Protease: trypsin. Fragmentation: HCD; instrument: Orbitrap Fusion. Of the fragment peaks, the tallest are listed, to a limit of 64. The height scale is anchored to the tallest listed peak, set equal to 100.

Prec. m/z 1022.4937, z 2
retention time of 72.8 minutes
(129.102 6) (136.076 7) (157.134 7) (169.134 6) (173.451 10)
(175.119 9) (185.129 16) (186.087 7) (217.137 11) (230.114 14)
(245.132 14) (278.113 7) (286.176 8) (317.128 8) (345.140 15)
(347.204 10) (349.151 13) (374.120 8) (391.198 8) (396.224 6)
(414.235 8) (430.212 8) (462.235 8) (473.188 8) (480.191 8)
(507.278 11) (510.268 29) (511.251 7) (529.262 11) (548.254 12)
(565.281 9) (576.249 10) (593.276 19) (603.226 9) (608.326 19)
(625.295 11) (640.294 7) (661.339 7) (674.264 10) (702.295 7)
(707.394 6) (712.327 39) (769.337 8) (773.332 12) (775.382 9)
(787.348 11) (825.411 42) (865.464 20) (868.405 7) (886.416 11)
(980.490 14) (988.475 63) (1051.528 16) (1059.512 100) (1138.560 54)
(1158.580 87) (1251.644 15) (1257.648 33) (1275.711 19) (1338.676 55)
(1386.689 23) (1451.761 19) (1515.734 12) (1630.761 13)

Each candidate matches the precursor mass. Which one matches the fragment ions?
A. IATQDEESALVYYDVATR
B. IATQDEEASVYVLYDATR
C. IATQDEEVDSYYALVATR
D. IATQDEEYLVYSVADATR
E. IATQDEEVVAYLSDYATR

E fits best.

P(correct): 99%
Peak assignments: y1 175.119, y3 347.204, y4 510.268, y5 625.295, y6 712.327, y7 825.411, y8 988.475, y9 1059.512, y10 1158.580, y11 1257.648, y12 1386.689, y13 1515.734, y14 1630.761, b2 185.129, b3 286.176, b4 414.235, b5 529.262, b7 787.348, b8 886.416, b4-18 396.224, b5-18 511.251, b6-18 640.294, b7-18 769.337, b8-18 868.405, a2 157.134, internal-TQ 230.114, internal-TQD 345.140, internal-DEE 374.120, internal-DEEV 473.188, imm Y 136.076
Likely interfering peptide: LMANYISISADGTVTGTTTK (2+), giving b2 245.132, b4 430.212, y5 507.278, b5 593.276, y6 608.326, y7 707.394, y9 865.464, y10 980.490, y11 1051.528, y12 1138.560, y13 1251.644, y14 1338.676, y15 1451.761